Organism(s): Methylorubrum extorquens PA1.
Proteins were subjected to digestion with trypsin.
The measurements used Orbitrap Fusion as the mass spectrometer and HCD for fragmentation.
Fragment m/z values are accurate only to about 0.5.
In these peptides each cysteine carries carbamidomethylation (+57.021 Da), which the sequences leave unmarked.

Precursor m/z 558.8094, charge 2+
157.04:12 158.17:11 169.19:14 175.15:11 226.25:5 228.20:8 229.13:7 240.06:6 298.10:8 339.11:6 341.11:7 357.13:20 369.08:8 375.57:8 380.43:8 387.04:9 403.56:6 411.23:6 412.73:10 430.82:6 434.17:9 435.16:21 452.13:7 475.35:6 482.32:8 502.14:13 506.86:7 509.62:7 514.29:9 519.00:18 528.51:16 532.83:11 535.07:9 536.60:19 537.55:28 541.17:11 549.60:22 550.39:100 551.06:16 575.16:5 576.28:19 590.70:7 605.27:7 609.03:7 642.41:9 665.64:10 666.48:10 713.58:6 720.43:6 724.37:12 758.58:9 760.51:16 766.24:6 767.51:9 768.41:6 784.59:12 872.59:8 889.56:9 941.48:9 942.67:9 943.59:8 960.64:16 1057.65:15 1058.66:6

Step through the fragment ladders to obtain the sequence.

From precursor m/z 558.8094 and charge 2+, the neutral mass comes to 1115.604 Da.

y ladder, read from the C-terminal end, beginning with water plus a proton (19.018):
y1 175.15: +156.13 = R
y ion 475.35: +300.20 = a gap consistent with H + Y, or N + W
y ion 576.28: +100.93 = T
y ion 760.51: +184.23 = a gap consistent with A + L/I, or P + S
y ion 889.56: +129.05 = E
y ion 960.64: +71.08 = A
The gap from the last y ion to the whole peptide (MH+) is 155.97, which corresponds to R

b ladder, read from the N-terminal end, beginning with a proton (1.007):
b2 228.20: +227.19 = a gap consistent with A + R, or K/Q + V, or L/I + N
b3 357.13: +128.93 = E
b5 541.17: +184.04 = a gap consistent with A + L/I, or P + S
b6 642.41: +101.24 = T
b7 713.58: +71.17 = A
b8 784.59: +71.01 = A
Step from the final b ion to the whole peptide (MH+ - H2O): 314.01 = a gap consistent with K/Q + W

Across the two ladders, b 784.59 to the complement of y 175.15: 157.88 = a gap consistent with A + S, or G + T

Partial sequence: RAE[184.04 Da]TAA[157.88 Da]R.

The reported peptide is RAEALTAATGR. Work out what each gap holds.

184.04 = AL (calculated 184.121)
157.88 = TG (calculated 158.069)
Total: 1115.605 Da calculated, 1115.604 Da from the precursor.

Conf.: 99%
Matched peaks: {"157.04": "y_1-18", "175.15": "y_1", "228.20": "b_2", "339.11": "b_3-18", "357.13": "b_3", "411.23": "b_4-17", "475.35": "y_5", "541.17": "b_5", "576.28": "y_6", "642.41": "b_6", "713.58": "b_7", "760.51": "y_8", "767.51": "b_8-17", "784.59": "b_8", "889.56": "y_9", "960.64": "y_10"}